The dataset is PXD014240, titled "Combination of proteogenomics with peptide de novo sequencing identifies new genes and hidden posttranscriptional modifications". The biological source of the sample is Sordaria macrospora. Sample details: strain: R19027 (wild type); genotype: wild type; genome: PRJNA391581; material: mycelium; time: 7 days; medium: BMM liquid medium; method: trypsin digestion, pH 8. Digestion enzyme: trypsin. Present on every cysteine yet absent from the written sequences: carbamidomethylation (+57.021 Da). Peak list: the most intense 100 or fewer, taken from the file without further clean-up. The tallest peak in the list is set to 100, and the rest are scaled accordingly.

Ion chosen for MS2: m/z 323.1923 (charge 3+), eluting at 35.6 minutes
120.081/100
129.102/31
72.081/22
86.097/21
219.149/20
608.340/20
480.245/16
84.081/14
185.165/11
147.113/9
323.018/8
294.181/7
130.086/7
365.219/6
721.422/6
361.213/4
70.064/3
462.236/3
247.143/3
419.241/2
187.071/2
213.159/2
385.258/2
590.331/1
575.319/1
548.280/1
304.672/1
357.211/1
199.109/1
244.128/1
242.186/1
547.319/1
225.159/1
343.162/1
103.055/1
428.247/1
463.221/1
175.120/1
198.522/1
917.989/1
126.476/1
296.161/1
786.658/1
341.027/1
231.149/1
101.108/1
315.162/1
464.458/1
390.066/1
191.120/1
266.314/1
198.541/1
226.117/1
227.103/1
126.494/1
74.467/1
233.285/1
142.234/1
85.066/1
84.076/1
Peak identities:
147.113,y1
294.181,y2
365.219,y3
480.245,y4
608.340,y5
304.672,y5²⁺
721.422,y6
361.213,y6²⁺
247.143,b2
129.102,y1-H2O
130.086,y1-NH3
462.236,y4-H2O
463.221,y4-NH3
590.331,y5-H2O
296.161,y5-NH3²⁺
219.149,a2
185.165,internal VL-CO
187.071,internal DA
213.159,internal VL
242.186,internal LK
244.128,internal KD
357.211,internal LKD
428.247,internal LKDA
72.081,imm. V
84.081,imm. K-NH3
86.097,imm. L/I
101.108,imm. K
120.081,imm. F
First choice: FVLKDAFK, 99%
Mods: none
Theoretical neutral mass: 966.5539 Da
Mass error: +1.3 ppm
Cleavages seen: 6 of 7
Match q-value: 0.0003
Species: Sordaria macrospora
Neutral mass: 966.555 Da
Order not shown by the fragments: F1-V2